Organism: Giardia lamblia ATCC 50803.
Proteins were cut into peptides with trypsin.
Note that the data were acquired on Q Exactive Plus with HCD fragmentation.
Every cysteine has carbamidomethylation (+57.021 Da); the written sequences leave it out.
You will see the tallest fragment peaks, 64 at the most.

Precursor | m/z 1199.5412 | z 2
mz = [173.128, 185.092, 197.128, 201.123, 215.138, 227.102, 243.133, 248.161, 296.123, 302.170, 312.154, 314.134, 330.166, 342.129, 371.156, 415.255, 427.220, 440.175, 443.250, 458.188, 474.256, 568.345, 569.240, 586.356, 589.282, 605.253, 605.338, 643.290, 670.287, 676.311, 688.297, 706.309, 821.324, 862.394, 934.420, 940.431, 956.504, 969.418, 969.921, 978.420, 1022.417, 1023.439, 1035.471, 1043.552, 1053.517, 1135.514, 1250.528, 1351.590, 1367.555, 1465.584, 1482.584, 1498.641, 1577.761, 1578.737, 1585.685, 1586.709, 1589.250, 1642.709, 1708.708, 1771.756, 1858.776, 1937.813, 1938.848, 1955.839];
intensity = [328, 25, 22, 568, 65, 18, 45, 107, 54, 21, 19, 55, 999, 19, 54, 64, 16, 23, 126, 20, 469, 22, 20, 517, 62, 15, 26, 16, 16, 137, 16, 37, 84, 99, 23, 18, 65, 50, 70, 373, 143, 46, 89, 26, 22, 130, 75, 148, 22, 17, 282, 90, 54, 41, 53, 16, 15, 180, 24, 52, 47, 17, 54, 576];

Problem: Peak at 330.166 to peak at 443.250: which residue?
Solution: The residue mass of leucine or isoleucine (L/I) is 113.084, which matches the gap of 113.084.

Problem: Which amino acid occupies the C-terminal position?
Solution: Lysine, i.e. K.

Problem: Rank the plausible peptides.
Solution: SIEIPSEGSFTDLCWSDPETK
How sure: confident, 99%

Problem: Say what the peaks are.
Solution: 248.161 = y2 +TK | 474.256 = y4 +PE | 589.282 = y5 +D | 676.311 = y6 +S | 862.394 = y7 +W | 1022.417 = y8 +C | 1135.514 = y9 +L | 1250.528 = y10 +D | 1351.590 = y11 +T | 1498.641 = y12 +F | 1585.685 = y13 +S | 1642.709 = y14 +G | 1771.756 = y15 +E | 1858.776 = y16 +S | 1955.839 = y17 +P | 978.420 = y17 2+ | 201.123 = b2 +SI | 330.166 = b3 +E | 443.250 = b4 +I | 1937.813 = y17-H2O | 969.418 = y17-H2O 2+ | 312.154 = b3-H2O | 173.128 = a2 | 302.170 = a3 | 415.255 = a4 | 185.092 = internal PS | 215.138 = internal IE-CO | 227.102 = internal PE | 243.133 = internal IE | 296.123 = internal PSE-H2O | 314.134 = internal PSE | 342.129 = internal DPE | 371.156 = internal PSEG | 427.220 = internal EIPS | 458.188 = internal PSEGS | 605.253 = internal PSEGSF | 969.921 = y17-H2O 2+ isotope

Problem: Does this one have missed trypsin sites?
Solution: Zero.

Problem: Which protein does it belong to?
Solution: Serine/threonine-protein phosphatase (GL50803_0014311, A8BLT6, Giardia intestinalis), residues 214 to 234.

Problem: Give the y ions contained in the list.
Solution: y2, y4, y5, y6, y7, y8, y9, y10, y11, y12, y13, y14, y15, y16 and y17.

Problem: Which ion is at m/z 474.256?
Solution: At m/z 474.256 the ion is y4, which denotes the last 4 residues (PETK), charge 1+.